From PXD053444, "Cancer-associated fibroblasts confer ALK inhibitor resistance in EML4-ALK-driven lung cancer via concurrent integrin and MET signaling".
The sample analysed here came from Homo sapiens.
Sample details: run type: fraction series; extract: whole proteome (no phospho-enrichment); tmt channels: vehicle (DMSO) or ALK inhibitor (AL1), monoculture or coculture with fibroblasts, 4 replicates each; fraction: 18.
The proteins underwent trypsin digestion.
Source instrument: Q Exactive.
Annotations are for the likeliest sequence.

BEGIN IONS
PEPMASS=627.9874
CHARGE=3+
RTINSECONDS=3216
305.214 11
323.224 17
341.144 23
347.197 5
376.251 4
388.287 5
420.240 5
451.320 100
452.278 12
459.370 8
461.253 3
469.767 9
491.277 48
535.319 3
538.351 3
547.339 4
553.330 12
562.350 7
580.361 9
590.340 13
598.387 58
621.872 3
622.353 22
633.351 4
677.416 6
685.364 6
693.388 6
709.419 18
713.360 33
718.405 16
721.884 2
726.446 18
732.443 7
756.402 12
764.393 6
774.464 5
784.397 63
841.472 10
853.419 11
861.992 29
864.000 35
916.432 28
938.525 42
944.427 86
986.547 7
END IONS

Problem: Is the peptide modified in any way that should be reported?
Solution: Yes, the following: a TMTpro tag on the N-terminus, carbamidomethylation on C3, carbamidomethylation on C5 and a TMTpro tag on K10.

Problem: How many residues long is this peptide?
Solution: The peptide has 10 residues.

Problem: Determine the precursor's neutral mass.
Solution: The calculation (m/z − 1.00728) × 3 returns 1880.940 Da.

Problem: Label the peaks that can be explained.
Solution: y1 +K[+304.2071] (451.320); y2 +F (598.387); y3 +Q (726.446); y4 +D (841.472); y5 +P (938.525); y5^2 (469.767); b1 +[+304.2071]-F (452.278); b2 +T (553.330); b3 +C[+57.0215] (713.360); b4 +A (784.397); b5 +C[+57.0215] (944.427); y3-NH3 (709.419); y5-NH3^2 (461.253); b2-H2O (535.319); a3 (685.364); a4 (756.402); a5 (916.432); int. PDQ (341.144); tag ion (305.214)

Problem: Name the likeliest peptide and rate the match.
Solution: [+304.2071]-FTC[+57.0215]AC[+57.0215]PDQFK[+304.2071] [very high, 99%]

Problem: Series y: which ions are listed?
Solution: y1, y2, y3, y4 and y5.

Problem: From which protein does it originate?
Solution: Factor VII-activating protease (HABP2, Q14520), residues 174 to 183.

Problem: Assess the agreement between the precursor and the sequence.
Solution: Compared with the calculated m/z (627.9876), the error amounts to -0.3 ppm.

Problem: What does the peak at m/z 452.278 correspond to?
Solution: The ion b1 accounts for m/z 452.278: the first residue (F), charge 1+.